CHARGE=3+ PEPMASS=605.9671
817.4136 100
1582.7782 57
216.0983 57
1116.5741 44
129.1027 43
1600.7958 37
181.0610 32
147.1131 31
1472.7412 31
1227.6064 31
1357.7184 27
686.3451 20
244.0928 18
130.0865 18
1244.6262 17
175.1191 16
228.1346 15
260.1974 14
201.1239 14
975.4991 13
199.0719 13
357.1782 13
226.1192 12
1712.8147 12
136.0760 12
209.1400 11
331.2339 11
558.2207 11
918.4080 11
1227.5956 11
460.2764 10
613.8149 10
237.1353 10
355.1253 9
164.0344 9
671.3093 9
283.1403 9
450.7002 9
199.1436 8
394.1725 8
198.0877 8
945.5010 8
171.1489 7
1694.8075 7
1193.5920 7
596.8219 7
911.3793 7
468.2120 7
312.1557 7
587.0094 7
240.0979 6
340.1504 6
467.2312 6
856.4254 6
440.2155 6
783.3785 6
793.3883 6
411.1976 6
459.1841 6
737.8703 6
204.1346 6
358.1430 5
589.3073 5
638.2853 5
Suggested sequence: SQQDIQGNKPMEEALK
Posterior probability: 0.99
Alternatives: none found
Error: -2.1 ppm | Matched intensity: 64% | Backbone bonds with an ion: 11 of 15 | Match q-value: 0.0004
Ion assignments: 129.1027 -> y1-H2O; 130.0865 -> y1-NH3; 147.1131 -> y1; 198.0877 -> b2-H2O; 199.0719 -> b2-NH3; 216.0983 -> b2; 244.0928 -> int(QD); 260.1974 -> y2; 331.2339 -> y3; 357.1782 -> int(QDI); 358.1430 -> int(PME); 459.1841 -> b4; 460.2764 -> y4; 558.2207 -> int(PMEEA); 613.8149 -> y11-H2O^2; 671.3093 -> int(PMEEAL); 817.4136 -> y7; 856.4254 -> y15-NH3^2; 945.5010 -> y8; 1116.5741 -> y10; 1227.6064 -> y11-NH3; 1244.6262 -> y11; 1357.7184 -> y12; 1472.7412 -> y13; 1582.7782 -> y14-H2O; 1600.7958 -> y14

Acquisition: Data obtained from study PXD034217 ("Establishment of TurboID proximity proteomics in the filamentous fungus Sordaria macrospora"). The analysed material came from Sordaria macrospora. The sample was digested using trypsin. What were the spectra measured on? Q Exactive HF. The software merged each recognised isotope cluster into one peak at charge 1.